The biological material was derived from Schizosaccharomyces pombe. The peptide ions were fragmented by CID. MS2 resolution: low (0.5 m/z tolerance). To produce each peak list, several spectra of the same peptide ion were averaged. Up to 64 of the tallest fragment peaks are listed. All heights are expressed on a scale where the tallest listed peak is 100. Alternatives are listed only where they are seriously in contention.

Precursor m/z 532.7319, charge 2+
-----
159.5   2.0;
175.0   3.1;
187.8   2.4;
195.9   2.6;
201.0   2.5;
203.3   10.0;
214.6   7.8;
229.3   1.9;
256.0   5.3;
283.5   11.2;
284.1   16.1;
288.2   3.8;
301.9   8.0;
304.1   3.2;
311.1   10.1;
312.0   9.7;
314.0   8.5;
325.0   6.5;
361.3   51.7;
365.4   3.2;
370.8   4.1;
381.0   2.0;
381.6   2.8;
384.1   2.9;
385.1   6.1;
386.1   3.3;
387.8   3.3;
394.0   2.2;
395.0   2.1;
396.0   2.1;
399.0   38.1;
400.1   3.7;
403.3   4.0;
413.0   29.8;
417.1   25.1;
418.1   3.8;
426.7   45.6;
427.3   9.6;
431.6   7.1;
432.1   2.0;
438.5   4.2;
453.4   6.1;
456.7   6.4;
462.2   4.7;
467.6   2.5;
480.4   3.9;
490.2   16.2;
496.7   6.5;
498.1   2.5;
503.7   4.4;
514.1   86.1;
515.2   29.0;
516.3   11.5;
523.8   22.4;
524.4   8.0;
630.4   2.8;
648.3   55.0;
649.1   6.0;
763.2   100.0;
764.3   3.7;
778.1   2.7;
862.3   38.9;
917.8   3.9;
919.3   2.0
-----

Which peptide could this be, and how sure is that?
DSVDPASMDK
Confidence: 0.98

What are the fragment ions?
175.0 is a2, 284.1 is b3-H2O, 301.9 is b3, 399.0 is b4-H2O, 400.1 is b4-H2O 13C, 417.1 is b4, 418.1 is b4 13C, 431.6 is y8^2+, 462.2 is y4-H2O, 514.1 is b5, 515.2 is b5 13C, 523.8 is precursor-H2O^2+, 648.3 is y6, 763.2 is y7, 764.3 is y7 13C, 862.3 is y8

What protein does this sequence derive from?
Uncharacterized protein C338.12 (SPCC338.12, O74989), residues 12 to 21.

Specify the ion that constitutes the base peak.
m/z 763.2: y7, the last 7 residues (DPASMDK), charge 1+.